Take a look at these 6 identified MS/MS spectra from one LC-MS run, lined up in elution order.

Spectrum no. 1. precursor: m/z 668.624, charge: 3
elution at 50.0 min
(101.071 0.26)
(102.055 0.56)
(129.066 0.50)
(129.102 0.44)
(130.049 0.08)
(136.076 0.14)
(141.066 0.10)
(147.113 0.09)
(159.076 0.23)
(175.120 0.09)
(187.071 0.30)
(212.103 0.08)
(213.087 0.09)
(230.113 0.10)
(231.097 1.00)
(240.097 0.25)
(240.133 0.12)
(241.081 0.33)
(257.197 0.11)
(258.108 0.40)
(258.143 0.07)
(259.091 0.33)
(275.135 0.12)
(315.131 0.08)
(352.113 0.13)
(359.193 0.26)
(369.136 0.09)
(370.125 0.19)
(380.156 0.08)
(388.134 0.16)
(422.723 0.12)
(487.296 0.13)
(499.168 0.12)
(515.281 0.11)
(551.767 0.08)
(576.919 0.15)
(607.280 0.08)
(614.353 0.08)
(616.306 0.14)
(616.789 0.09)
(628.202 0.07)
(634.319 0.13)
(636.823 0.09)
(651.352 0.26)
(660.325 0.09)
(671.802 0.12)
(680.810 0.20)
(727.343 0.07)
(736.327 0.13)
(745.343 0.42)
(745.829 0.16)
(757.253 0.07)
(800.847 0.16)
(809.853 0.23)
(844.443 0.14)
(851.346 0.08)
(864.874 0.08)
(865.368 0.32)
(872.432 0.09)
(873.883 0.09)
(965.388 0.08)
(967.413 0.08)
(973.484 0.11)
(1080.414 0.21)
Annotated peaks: 231.097 -> y2 +PD, 359.193 -> y3 +K, 844.443 -> y7, 422.723 -> y7^2, 973.484 -> y8 +E, 551.767 -> y9^2 +E, 680.810 -> y11^2 +EE, 809.853 -> y13^2 +EE, 873.883 -> y14^2 +Q, 129.066 -> b2 +AG, 258.108 -> b3 +E, 213.087 -> y2-H2O, 607.280 -> y10-H2O^2, 671.802 -> y11-H2O^2, 736.327 -> y12-H2O^2, 800.847 -> y13-H2O^2, 864.874 -> y14-H2O^2, 865.368 -> y14-NH3^2, 240.097 -> b3-H2O, 101.071 -> a2, 230.113 -> a3, 159.076 -> internal GE-CO, 187.071 -> internal GE, 240.133 -> internal EK-H2O, 241.081 -> internal EE-H2O, 257.197 -> internal KK, 258.143 -> internal EK, 259.091 -> internal EE, 315.131 -> internal GEQ, 370.125 -> internal EEE-H2O, 388.134 -> internal EEE, 515.281 -> internal EEKK, 102.055 -> E immonium
Match: AGEQEEEEEEVEEKKPD - 0.99

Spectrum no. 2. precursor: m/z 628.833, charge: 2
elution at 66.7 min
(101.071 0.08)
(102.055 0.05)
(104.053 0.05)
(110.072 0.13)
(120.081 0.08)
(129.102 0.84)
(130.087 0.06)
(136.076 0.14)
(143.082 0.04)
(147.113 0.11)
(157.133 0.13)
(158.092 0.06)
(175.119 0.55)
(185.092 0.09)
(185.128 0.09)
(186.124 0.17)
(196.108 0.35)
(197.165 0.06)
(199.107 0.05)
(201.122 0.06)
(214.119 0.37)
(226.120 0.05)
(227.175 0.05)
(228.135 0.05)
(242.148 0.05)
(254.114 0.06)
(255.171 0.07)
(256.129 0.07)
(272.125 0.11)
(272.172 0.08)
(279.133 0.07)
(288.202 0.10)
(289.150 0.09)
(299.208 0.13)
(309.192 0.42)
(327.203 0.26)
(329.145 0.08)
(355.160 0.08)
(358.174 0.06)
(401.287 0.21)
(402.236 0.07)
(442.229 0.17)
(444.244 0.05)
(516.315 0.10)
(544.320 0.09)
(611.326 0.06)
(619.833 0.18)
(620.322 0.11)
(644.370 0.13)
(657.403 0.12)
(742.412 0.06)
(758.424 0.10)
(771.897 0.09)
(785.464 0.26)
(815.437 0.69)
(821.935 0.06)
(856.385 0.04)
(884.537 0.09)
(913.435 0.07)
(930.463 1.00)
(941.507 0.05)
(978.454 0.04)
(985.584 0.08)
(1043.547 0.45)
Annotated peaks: 175.119 -> y1 +R, 288.202 -> y2 +I, 401.287 -> y3 +L, 516.315 -> y4 +D, 644.370 -> y5 +Q, 815.437 -> y7 +GN, 930.463 -> y8 +D, 1043.547 -> y9 +L, 214.119 -> b2 +[+27.9949]-GK, 327.203 -> b3 +L, 442.229 -> b4 +D, 856.385 -> b8, 158.092 -> y1-NH3, 913.435 -> y8-NH3, 196.108 -> b2-H2O, 309.192 -> b3-H2O, 186.124 -> a2, 299.208 -> a3, 619.833 -> precursor-H2O^2, 620.322 -> precursor-NH3^2, 227.175 -> internal LI, 101.071 -> Q immonium
Match: [+27.9949]-GKLDGNQDLIR - 0.90

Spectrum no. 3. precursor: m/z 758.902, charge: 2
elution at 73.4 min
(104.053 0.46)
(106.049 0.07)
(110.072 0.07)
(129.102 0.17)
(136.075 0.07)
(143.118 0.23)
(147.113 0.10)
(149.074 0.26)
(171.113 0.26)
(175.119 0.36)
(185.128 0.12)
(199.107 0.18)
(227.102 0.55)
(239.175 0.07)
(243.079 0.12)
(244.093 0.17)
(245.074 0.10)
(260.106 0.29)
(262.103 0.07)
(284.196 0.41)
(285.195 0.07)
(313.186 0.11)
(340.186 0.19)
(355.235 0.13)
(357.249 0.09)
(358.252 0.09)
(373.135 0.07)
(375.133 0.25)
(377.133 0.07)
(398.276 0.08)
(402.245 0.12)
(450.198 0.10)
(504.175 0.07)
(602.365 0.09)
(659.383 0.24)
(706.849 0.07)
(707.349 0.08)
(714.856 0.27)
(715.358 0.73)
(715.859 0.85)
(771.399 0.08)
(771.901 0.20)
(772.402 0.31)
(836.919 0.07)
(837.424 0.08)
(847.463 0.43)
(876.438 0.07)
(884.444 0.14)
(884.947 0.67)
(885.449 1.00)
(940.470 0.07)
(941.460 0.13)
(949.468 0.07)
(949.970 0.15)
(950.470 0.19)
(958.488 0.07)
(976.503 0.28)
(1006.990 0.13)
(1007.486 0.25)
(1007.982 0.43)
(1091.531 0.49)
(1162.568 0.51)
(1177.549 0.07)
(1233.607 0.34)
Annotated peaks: 175.119 -> y1 +R, 402.245 -> y3 +AK[+27.9949], 602.365 -> y5 +SI, 659.383 -> y6 +G, 847.463 -> y8 +ST, 976.503 -> y9 +E, 1091.531 -> y10 +D, 1162.568 -> y11 +A, 1233.607 -> y12 +A, 171.113 -> b2 +GI, 284.196 -> b3 +L, 355.235 -> b4 +A, 958.488 -> y9-H2O, 143.118 -> a2
Match: GILAADESTGSIAK[+27.9949]R - 0.90

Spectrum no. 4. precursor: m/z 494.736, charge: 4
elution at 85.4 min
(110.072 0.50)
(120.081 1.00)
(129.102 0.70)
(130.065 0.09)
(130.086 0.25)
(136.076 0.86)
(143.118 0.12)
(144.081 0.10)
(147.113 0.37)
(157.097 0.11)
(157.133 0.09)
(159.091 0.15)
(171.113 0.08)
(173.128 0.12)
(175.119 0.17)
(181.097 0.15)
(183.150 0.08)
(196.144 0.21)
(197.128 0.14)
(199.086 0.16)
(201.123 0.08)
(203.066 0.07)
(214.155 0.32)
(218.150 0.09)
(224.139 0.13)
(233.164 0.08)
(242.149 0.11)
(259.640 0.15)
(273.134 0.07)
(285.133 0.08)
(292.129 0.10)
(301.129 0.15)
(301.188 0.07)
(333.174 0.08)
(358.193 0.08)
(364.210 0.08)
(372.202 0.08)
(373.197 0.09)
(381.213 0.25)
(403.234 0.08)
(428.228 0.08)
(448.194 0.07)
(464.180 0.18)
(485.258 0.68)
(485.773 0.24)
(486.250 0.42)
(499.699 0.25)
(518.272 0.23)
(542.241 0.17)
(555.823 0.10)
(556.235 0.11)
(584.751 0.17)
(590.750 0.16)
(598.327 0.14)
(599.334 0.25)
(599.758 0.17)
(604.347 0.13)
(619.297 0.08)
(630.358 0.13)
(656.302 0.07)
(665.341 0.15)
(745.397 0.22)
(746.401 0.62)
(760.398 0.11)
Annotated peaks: 147.113 -> y1 +K, 218.150 -> y2 +A, 381.213 -> y3 +Y, 518.272 -> y4 +H, 259.640 -> y4^2, 665.341 -> y5 +F, 333.174 -> y5^2, 292.129 -> b2 +YQ, 464.180 -> b8^2, 499.699 -> b9^2 +A, 599.758 -> b11^2 +IS, 656.302 -> b12^2 +I, 129.102 -> y1-H2O, 130.086 -> y1-NH3, 201.123 -> y2-NH3, 590.750 -> b11-H2O^2, 273.134 -> internal HY-CO, 285.133 -> internal FH, 301.129 -> internal HY, 110.072 -> H immonium, 120.081 -> F immonium, 136.076 -> Y immonium
Match: YQPEGGRDAISIFHYAK with an aluminium ion in place of three protons (+23.958 Da); the site is not settled - 0.90

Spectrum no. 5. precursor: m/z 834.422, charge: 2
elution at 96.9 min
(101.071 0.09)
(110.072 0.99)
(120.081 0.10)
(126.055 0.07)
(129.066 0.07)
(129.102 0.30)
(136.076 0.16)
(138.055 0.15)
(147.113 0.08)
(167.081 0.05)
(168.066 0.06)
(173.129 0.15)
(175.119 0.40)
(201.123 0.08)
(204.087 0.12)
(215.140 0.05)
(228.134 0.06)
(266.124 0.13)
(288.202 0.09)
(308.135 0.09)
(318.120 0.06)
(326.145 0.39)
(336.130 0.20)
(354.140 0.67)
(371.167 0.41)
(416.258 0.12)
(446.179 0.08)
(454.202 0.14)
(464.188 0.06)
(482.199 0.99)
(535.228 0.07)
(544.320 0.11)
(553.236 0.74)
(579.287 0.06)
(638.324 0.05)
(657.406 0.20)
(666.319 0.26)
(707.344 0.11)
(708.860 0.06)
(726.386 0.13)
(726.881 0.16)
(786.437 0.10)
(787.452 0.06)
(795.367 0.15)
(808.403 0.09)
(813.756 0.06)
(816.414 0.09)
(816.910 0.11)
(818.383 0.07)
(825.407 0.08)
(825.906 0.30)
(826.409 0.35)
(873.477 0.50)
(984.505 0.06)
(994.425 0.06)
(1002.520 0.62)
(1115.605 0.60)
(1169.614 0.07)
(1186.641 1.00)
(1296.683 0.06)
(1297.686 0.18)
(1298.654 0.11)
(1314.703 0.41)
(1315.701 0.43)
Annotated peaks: 175.119 -> y1 +R, 288.202 -> y2 +L, 416.258 -> y3 +Q, 544.320 -> y4 +Q, 657.406 -> y5 +L, 873.477 -> y7 +SE, 1002.520 -> y8 +E, 1115.605 -> y9 +L, 1186.641 -> y10 +A, 1314.703 -> y11 +Q, 726.386 -> y12^2 +H, 354.140 -> b3 +[+27.9949]-TSH, 482.199 -> b4 +Q, 553.236 -> b5 +A, 666.319 -> b6 +L, 795.367 -> b7 +E, 984.505 -> y8-H2O, 1169.614 -> y10-NH3, 1296.683 -> y11-H2O, 336.130 -> b3-H2O, 464.188 -> b4-H2O, 535.228 -> b5-H2O, 326.145 -> a3, 454.202 -> a4, 638.324 -> a6, 825.906 -> precursor-NH3^2, 266.124 -> internal HQ, 101.071 -> Q immonium, 110.072 -> H immonium, 726.881 -> y12^2 isotope, 826.409 -> precursor-NH3^2 isotope, 1315.701 -> y11 isotope
Match: [+27.9949]-TSHQALESELQQLR - 0.85

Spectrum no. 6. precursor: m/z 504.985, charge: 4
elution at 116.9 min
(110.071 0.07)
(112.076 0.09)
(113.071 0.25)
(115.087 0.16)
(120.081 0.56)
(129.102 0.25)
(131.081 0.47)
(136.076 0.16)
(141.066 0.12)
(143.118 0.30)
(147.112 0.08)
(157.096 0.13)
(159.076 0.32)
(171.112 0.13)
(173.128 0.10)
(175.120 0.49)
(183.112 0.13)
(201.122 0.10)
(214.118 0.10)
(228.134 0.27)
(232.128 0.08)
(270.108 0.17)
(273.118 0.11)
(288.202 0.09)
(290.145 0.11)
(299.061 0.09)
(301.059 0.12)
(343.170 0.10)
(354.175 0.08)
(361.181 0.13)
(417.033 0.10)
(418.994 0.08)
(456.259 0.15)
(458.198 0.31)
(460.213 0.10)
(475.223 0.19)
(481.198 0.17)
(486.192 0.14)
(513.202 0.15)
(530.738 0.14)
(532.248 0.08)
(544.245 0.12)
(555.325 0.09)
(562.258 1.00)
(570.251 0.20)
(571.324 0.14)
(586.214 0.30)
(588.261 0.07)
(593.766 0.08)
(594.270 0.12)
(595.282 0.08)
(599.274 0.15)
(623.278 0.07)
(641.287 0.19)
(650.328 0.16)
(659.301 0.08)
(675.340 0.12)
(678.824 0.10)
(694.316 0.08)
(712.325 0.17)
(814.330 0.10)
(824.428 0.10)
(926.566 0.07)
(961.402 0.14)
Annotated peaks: 175.120 -> y1 +R, 290.145 -> y2 +D, 361.181 -> y3 +A, 475.223 -> y4 +N, 562.258 -> y5 +S, 675.340 -> y6 +I, 814.330 -> y7 +D[+23.9581], 961.402 -> y8 +F, 481.198 -> y8^2, 530.738 -> y9^2 +V, 159.076 -> b2 +GT, 273.118 -> b4 +GG, 588.261 -> b7 +VDT, 659.301 -> b8 +A, 343.170 -> y3-H2O, 458.198 -> y4-NH3, 544.245 -> y5-H2O, 141.066 -> b2-H2O, 354.175 -> b5-H2O, 570.251 -> b7-H2O, 641.287 -> b8-H2O, 712.325 -> b9-H2O, 131.081 -> a2, 129.102 -> internal GV-CO, 143.118 -> internal AV-CO, 157.096 -> internal GV, 171.112 -> internal AV, 173.128 -> internal IS-CO, 183.112 -> internal IS-H2O, 201.122 -> internal IS, 214.118 -> internal GGV, 228.134 -> internal AVG, 120.081 -> F immonium
Match: GTGGVDTAAVGAVFDISNADR with an aluminium ion in place of three protons (+23.958 Da) (unlocalised) - 0.90

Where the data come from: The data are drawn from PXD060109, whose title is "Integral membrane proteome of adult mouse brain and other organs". Species sampled: Mus musculus. The sample: genotype: wild type; material: skeletal muscle; extract: integral membrane fraction (carbonate-extracted); time: adult. enzyme=trypsin.